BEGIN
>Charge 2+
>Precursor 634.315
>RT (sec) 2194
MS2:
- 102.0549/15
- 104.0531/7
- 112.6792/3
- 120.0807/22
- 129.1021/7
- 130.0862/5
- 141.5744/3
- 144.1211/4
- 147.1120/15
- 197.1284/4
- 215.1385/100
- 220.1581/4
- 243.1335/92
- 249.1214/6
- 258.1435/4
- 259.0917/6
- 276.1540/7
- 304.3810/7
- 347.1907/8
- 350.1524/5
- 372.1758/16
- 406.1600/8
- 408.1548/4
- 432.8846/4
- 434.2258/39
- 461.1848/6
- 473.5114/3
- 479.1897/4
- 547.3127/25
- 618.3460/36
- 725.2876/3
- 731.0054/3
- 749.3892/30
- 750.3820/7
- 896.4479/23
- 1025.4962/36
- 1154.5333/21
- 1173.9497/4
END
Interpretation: IEEFMALSAEK - 0.99
Modified residues: none; Calculated mass: 1266.6166 Da; Intensity explained: 89%; Bond coverage: 10 of 10; From protein: Uncharacterized protein (PCOR1329_LOCUS47483, A0ABN9UCZ9); Residues: 127-137; Measured neutral mass: 1266.615 Da
Fragment assignments: 215.1385 (a2) | 243.1335 (b2) | 434.2258 (y4) | 1025.4962 (y9) | 618.3460 (y6) | 749.3892 (y7) | 547.3127 (y5) | 896.4479 (y8) | 120.0807 (immonium F) | 1154.5333 (y10) | 372.1758 (b3) | 147.1120 (y1) | 102.0549 (immonium E) | 347.1907 (y3) | 406.1600 (EEF internal) | 129.1021 (y1-H2O) | 276.1540 (y2) | 104.0531 (immonium M) | 259.0917 (EE internal) | 350.1524 (FMA internal) | 130.0862 (y1-NH3) | 258.1435 (y2-H2O) | 408.1548 (EFM internal)

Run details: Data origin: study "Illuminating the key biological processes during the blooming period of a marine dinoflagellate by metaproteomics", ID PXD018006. Sample from Prorocentrum donghaiense. Digested with trypsin. The peptide ions were fragmented by HCD; the mass spectrometer was Q Exactive HF.